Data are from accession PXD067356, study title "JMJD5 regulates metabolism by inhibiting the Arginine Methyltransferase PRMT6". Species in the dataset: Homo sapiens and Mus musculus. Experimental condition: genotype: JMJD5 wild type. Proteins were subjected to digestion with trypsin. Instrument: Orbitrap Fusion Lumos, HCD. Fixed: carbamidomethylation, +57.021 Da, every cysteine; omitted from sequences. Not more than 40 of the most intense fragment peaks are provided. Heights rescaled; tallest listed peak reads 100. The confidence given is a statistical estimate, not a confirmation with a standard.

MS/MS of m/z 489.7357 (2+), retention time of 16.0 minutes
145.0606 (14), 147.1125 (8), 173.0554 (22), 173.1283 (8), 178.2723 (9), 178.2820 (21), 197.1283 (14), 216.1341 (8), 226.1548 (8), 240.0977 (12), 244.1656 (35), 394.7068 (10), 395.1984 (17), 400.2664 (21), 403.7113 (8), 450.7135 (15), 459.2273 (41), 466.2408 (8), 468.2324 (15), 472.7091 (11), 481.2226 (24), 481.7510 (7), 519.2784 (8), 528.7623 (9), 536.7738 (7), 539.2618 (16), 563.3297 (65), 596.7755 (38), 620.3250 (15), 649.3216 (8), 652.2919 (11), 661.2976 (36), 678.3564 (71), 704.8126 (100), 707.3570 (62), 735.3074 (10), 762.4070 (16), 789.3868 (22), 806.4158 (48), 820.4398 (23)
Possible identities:
1. GDEGYGRPK, 0.95
PTMs: none
Calculated monoisotopic mass: 977.4567 Da
Backbone bonds with an ion: 4 of 8
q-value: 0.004
Identified fragments: 145.06 (a2), 147.11 (y1), 173.06 (b2), 226.15 (y2-H2O), 244.17 (y2), 394.71 (y7-H2O++), 395.20 (y7-NH3++), 400.27 (y3), 403.71 (y7++), 481.22 (precursor-NH3++), 735.31 (b7), 789.39 (y7-NH3), 806.42 (y7)